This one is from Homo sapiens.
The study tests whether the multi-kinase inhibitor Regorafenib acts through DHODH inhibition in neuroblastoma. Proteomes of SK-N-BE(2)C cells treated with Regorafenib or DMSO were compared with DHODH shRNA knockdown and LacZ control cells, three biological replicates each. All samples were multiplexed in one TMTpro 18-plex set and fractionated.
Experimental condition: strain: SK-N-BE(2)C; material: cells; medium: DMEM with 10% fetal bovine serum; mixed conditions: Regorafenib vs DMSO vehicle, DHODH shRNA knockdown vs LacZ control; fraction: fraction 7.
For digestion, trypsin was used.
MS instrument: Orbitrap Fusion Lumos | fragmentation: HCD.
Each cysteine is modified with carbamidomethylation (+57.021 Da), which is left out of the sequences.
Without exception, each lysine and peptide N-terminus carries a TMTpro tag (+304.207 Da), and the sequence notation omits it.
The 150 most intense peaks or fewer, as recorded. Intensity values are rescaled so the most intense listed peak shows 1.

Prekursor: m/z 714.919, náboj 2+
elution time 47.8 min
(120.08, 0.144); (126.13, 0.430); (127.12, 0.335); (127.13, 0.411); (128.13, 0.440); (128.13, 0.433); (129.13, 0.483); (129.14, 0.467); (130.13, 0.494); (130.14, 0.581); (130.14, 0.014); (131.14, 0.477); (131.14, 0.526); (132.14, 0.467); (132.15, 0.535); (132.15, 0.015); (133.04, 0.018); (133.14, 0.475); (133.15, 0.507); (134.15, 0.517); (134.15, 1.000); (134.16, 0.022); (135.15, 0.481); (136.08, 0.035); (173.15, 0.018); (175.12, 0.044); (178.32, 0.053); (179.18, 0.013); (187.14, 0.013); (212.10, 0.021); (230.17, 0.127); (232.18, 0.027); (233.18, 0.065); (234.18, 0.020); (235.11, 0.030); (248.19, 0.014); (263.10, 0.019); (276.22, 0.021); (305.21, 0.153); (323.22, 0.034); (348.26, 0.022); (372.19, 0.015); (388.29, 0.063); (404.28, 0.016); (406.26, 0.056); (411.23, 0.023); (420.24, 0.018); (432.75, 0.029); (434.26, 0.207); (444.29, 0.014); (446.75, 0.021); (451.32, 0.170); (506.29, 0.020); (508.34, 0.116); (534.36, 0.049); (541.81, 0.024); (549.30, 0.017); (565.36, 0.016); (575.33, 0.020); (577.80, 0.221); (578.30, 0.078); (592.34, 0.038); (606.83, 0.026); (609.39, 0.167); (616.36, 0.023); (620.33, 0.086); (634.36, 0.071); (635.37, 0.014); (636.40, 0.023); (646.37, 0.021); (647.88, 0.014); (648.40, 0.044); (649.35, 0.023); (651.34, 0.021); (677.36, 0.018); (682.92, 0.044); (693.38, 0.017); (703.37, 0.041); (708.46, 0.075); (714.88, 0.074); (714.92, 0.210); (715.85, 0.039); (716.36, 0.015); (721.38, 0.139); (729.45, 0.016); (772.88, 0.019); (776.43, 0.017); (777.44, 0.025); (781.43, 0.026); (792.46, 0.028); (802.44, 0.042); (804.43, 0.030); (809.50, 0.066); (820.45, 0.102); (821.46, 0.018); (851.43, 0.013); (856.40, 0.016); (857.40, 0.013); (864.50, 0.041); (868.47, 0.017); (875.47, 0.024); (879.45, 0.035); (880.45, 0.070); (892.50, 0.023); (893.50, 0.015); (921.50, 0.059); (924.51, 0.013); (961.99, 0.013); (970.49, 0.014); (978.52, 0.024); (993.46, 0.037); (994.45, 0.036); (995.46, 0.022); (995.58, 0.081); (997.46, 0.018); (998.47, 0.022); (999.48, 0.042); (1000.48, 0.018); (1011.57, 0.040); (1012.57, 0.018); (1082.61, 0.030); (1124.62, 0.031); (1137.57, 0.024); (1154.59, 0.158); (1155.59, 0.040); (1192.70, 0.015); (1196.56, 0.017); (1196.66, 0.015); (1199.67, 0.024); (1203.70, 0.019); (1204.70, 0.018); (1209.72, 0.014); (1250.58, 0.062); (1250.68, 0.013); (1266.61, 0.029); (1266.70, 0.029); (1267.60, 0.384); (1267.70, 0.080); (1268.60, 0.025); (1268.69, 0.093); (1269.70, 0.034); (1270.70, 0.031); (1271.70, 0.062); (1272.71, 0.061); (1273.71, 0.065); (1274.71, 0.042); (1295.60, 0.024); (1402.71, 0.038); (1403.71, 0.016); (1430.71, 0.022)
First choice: EWTVTGK (secure, 99%)
Chemical formula: C53[13C]14H107N11[15N]4O18; Backbone bonds with an ion: 6 of 6; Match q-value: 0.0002; From protein: Spermatogenesis-associated serine-rich protein 2 (SPATS2, Q86XZ4); Position in protein: 80-86; Organism: Homo sapiens; Precursor neutral mass: 1427.823 Da
Fragment annotation:
| m/z | ion |
|---|---|
| 134.15 | reporter |
| 130.14 | reporter |
| 132.15 | reporter |
| 131.14 | reporter |
| 134.15 | reporter |
| 133.15 | reporter |
| 130.13 | reporter |
| 129.13 | reporter |
| 135.15 | reporter |
| 131.14 | reporter |
| 133.14 | reporter |
| 129.14 | reporter |
| 132.14 | reporter |
| 128.13 | reporter |
| 128.13 | reporter |
| 126.13 | reporter |
| 127.13 | reporter |
| 127.12 | reporter |
| 714.92 | precursor++ |
| 434.26 | b1 |
| 451.32 | y1 |
| 609.39 | y3 |
| 305.21 | tag ion |
| 721.38 | b3 |
| 508.34 | y2 |
| 820.45 | b4 |
| 620.33 | b2 |
| 995.58 | y6 |
| 708.46 | y4 |
| 809.50 | y5 |
| 921.50 | b5 |
| 406.26 | a1 |
| 802.44 | b4-H2O |
| 703.37 | b3-H2O |
| 592.34 | a2 |
| 792.46 | a4 |
| 978.52 | b6 |
| 134.16 | reporter |
| 821.46 | b4 isotope |
| 693.38 | a3 |
| 893.50 | a5 |
| 132.15 | reporter |
| 130.14 | reporter |